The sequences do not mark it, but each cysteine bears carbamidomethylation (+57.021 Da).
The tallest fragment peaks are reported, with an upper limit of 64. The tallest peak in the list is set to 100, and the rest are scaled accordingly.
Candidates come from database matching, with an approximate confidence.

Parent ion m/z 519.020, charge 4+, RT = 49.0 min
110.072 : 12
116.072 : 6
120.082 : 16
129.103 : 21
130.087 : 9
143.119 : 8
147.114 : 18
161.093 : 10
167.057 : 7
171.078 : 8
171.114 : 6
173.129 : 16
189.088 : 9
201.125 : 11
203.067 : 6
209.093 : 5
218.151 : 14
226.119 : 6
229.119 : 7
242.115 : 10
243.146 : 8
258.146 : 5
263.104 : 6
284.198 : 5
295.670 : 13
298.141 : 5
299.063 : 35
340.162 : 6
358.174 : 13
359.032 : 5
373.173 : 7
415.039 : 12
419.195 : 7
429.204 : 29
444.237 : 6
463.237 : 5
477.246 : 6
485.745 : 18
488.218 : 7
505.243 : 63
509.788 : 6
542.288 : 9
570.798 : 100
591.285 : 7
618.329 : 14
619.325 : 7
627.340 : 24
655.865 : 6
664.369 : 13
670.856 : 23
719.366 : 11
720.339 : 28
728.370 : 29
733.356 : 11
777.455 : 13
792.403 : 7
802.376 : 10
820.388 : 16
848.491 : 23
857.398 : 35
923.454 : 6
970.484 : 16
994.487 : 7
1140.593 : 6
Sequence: NKDFIDSLGLLHEQNMAK (prob. 99%)
Modifications: none; Matched intensity: 73%; Cleavages seen: 14 of 17; Organism: Homo sapiens
Fragment assignments: imm H (110.072), imm F (120.082), y1-H2O+ (129.103), y1-NH3+ (130.087), int(LG-CO) (143.119), y1+ (147.114), b3-NH3++ (171.078), int(LG) (171.114), y2-NH3+ (201.125), int(DS) (203.067), y2+ (218.151), b2-NH3+ (226.119), int(ID) (229.119), b2+ (243.146), int(SLG) (258.146), int(DF) (263.104), int(LGL) (284.198), b3-H2O+ (340.162), b3+ (358.174), int(DSLG) (373.173), y7++ (429.204), y4+ (463.237), a4+ (477.246), y8++ (485.745), b4-NH3+ (488.218), b4+ (505.243), y9++ (542.288), y10++ (570.798), b5+ (618.329), y11++ (627.340), y12++ (670.856), y13-H2O++ (719.366), y6+ (720.339), y13++ (728.370), b6+ (733.356), b7-H2O+ (802.376), b7+ (820.388), y7+ (857.398), y8+ (970.484), y10+ (1140.593)

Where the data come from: Sample source (organism): Homo sapiens. Fragmentation technique: HCD.